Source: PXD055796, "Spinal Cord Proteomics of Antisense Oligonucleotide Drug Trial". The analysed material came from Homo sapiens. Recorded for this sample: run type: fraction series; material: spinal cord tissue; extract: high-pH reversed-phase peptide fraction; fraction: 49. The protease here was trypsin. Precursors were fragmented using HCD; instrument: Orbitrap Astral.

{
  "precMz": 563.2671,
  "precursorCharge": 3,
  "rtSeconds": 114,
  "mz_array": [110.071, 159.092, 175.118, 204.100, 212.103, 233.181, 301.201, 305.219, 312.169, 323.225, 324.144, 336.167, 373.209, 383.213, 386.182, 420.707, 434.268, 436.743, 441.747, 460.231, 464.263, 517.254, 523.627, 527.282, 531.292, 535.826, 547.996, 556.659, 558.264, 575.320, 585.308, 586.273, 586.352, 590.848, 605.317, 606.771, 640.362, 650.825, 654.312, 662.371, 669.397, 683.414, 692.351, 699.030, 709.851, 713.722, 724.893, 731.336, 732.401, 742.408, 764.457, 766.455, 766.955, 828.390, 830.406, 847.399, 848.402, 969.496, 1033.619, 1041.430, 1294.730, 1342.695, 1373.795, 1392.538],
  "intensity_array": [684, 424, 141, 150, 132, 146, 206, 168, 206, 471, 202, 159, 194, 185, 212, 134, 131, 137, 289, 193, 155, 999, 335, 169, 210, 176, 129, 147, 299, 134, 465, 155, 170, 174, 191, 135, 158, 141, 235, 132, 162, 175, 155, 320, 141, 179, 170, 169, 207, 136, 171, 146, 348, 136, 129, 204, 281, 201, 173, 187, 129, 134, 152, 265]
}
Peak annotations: y1 +R (175.118), y4 +MPG (460.231), y5 +G (517.254), y6 +H (654.312), b3 +(+304.21)-DAN (605.317), b5 +EN (848.402), b7^2 +WH (586.273), y3-NH3 (312.169), imm. H (110.071), imm. W (159.092)
Assignment: (+304.21)-DANENWHGMPGR - 0.99
PTMs: a TMTpro tag on the N-terminus | Elemental formula: C65[13C]7H107N21[15N]2O22S | Mass error: -3.7 ppm | Share of listed intensity explained: 26% | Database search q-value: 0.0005 | From protein: UPF0500 protein C1orf216 (C1orf216, Q8TAB5) | Location: 41-52 | Stretches of unproven order: D1-N3, E4-N5, M9-G11